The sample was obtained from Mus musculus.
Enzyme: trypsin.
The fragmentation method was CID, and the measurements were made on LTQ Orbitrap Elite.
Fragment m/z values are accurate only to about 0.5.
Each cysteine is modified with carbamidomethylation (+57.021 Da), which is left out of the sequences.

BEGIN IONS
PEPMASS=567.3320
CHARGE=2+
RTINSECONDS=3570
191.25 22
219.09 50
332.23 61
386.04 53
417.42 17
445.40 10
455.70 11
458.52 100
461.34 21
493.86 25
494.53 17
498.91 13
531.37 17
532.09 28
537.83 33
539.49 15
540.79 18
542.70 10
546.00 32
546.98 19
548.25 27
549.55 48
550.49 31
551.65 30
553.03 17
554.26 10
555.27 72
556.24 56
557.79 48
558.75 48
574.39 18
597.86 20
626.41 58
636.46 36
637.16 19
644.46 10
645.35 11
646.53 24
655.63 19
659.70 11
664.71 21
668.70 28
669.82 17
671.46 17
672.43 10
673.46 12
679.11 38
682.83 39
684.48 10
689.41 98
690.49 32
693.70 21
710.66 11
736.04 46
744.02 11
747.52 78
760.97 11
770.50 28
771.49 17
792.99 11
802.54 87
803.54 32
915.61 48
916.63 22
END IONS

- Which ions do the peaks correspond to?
  461.34 is y_4, 574.39 is y_5 +L, 689.41 is y_6 +D, 802.54 is y_7 +L, 915.61 is y_8 +L, 458.52 is y_8 2+, 493.86 is y_9 2+ +A, 219.09 is b_2 +FA, 445.40 is b_4 +LL, 673.46 is b_6 +DL, 332.23 is y_3 or b_3, 690.49 is y_6 isotope, 803.54 is y_7 isotope, 916.63 is y_8 isotope

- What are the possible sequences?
  FALLDLEKGK
Assignment confidence: 0.99

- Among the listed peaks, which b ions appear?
  b2, b4 and b6.

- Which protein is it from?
  Myomesin-3 (Myom3, A2ABU4), residues 561 to 570.

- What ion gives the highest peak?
  The peak at m/z 458.52 is y_8 2+: the last 8 residues (LLDLEKGK), charge 2+.